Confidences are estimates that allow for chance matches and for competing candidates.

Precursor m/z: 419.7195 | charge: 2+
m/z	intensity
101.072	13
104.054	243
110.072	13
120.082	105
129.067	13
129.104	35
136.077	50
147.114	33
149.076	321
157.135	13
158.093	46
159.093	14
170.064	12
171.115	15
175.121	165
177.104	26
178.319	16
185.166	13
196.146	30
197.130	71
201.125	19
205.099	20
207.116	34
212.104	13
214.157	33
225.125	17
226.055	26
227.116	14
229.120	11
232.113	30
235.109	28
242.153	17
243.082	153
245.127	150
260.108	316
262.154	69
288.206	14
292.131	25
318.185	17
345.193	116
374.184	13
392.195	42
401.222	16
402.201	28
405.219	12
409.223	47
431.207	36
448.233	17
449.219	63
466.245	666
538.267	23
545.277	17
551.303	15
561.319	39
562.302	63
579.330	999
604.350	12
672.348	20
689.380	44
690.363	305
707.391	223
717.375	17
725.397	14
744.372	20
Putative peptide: MQIGFSR
Assignment confidence: 99%
Calculated monoisotopic mass: 837.4167 Da
Precursor error: +9.2 ppm
What each peak is: y1+ 175.12, y2+ 262.15, y3+ 409.22, y4+ 466.25, y5+ 579.33, y6+ 707.39, b2+ 260.11, y1-NH3+ 158.09, y2-NH3+ 245.13, y3-NH3+ 392.20, y4-H2O+ 448.23, y4-NH3+ 449.22, y5-H2O+ 561.32, y5-NH3+ 562.30, y6-H2O+ 689.38, y6-NH3+ 690.36, b2-NH3+ 243.08, a2+ 232.11, internal IG 171.12, internal GF-CO 177.10, internal GF 205.10, internal FS-CO 207.12, internal QI-CO 214.16, internal FS 235.11, internal QI 242.15, internal GFS 292.13, internal IGF 318.19, internal IGFS 405.22, Q immonium 101.07, M immonium 104.05, F immonium 120.08

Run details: Proteolytic enzyme: trypsin. The mass spectrometer used was Orbitrap Fusion Lumos, with HCD as the fragmentation method.